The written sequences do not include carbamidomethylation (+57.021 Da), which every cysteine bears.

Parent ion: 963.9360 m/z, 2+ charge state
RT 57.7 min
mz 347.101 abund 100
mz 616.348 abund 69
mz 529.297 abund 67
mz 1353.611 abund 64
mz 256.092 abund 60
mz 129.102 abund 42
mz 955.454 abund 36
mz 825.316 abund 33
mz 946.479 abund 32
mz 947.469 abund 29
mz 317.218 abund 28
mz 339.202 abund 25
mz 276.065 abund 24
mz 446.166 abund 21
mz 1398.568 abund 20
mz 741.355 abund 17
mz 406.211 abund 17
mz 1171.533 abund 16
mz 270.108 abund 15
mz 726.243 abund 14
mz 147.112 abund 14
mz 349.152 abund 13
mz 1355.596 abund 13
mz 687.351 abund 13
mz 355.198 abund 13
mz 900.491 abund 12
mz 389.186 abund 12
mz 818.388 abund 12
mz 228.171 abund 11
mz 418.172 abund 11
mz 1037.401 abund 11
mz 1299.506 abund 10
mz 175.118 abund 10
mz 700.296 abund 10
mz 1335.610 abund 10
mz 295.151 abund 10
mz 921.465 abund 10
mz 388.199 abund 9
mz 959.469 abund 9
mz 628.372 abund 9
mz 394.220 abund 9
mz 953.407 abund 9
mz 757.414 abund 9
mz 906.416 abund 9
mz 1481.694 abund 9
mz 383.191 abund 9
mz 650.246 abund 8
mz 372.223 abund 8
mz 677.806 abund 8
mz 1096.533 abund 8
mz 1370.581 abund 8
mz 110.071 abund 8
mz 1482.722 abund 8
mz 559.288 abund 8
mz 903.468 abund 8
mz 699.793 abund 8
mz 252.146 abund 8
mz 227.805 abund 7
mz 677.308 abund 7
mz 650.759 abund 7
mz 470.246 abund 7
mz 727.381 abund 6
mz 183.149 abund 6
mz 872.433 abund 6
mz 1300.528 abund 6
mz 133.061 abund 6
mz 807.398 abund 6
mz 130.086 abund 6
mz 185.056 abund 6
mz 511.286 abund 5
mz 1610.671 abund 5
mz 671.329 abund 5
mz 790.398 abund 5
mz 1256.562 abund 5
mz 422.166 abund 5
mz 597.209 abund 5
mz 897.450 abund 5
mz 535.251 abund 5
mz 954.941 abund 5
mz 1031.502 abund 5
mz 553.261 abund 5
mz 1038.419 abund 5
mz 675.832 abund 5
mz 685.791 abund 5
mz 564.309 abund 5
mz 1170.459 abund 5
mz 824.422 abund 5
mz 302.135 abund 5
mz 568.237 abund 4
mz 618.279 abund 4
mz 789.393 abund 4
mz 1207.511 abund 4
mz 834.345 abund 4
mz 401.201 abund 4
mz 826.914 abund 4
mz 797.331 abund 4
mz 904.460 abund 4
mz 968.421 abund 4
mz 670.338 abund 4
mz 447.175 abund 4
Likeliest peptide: DCAVKPCHSDEVPDGIK
Confidence: almost certain
PTMs: only the fixed ones
Formula: C79H127N23O29S2
Theoretical neutral mass: 1925.8611 Da
Mass error: -1.9 ppm
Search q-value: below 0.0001
Source protein: ERO1-like protein alpha (Ero1a, Q8R180)
Location: 98-114
Protein's organism: Mus musculus
Neutral mass: 1925.857 Da
Order not fixed by the main ion series: P13-D14
Peak labels: 110.071 [imm(H)]; 129.102 [y1-H2O]; 130.086 [y1-NH3]; 147.112 [y1]; 270.108 [internal-PDG]; 276.065 [b2]; 317.218 [y3]; 347.101 [b3]; 383.191 [internal-PDGI]; 418.172 [a4]; 446.166 [b4]; 511.286 [y5-H2O]; 529.297 [y5]; 597.209 [internal-PCHSD]; 628.372 [y6]; 650.246 [b11^2]; 671.329 [b6]; 677.308 [y12^2]; 677.806 [y12^2 13C]; 699.793 [b12^2]; 700.296 [b12^2 13C]; 741.355 [y13^2]; 757.414 [y7]; 797.331 [b14-NH3^2]; 834.345 [b15^2]; 872.433 [y8]; 906.416 [y16^2]; 954.941 [precursor-H2O^2]; 959.469 [y9]; 968.421 [b8]; 1038.419 [b9-NH3]; 1096.533 [y10]; 1170.459 [b10]; 1256.562 [y11]; 1299.506 [b11]; 1335.610 [y12-H2O]; 1353.611 [y12]; 1370.581 [a12]; 1398.568 [b12]; 1481.694 [y13]; 1610.671 [b14]

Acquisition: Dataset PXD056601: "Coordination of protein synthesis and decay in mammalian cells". Species of origin: Mus musculus. Peptides were produced with trypsin as the protease. Instrument = Orbitrap Exploris 480; fragmentation = HCD.